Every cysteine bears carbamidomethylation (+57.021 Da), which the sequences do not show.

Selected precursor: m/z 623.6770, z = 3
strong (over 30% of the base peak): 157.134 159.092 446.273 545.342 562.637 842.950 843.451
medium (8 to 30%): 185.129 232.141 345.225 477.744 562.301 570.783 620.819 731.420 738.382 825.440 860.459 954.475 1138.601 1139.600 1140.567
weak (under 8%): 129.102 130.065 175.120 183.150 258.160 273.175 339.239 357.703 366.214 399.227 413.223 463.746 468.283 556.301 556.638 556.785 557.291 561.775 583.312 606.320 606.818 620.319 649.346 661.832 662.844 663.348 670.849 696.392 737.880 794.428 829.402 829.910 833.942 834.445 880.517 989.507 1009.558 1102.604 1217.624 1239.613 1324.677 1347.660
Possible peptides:
* ALPLKEDLEEWVTIGR - 99%
PTMs: none
Elemental formula: C85H137N21O26
Monoisotopic mass: 1868.0044 Da
Matched intensity: 73%
Observed mass: 1868.009 Da
Labelled peaks: 843.451 = y14++ isotope, 446.273 = y4, 842.950 = y14++, 545.342 = y5, 157.134 = a2, 159.092 = imm. W, 731.420 = y6, 562.301 = y14+++, 185.129 = b2, 1139.600 = b10 isotope, 1138.601 = b10, 232.141 = y2, 345.225 = y3, 860.459 = y7, 738.382 = y12++ isotope, 834.445 = y14-H2O++ isotope, 366.214 = y6++, 737.880 = y12++, 833.942 = y14-H2O++, 696.392 = PLKEDL internal, 357.703 = y6-NH3++, 663.348 = b11++ isotope, 989.507 = y8, 662.844 = b11++, 794.428 = y13++, 339.239 = PLK internal, 583.312 = PLKED internal, 1324.677 = b11, 175.120 = y1, 1009.558 = b9, 1217.624 = y10, 468.283 = PLKE internal, 880.517 = b8, 273.175 = y5++

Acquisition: Taxonomy: Homo sapiens. Fragmentation was done with HCD.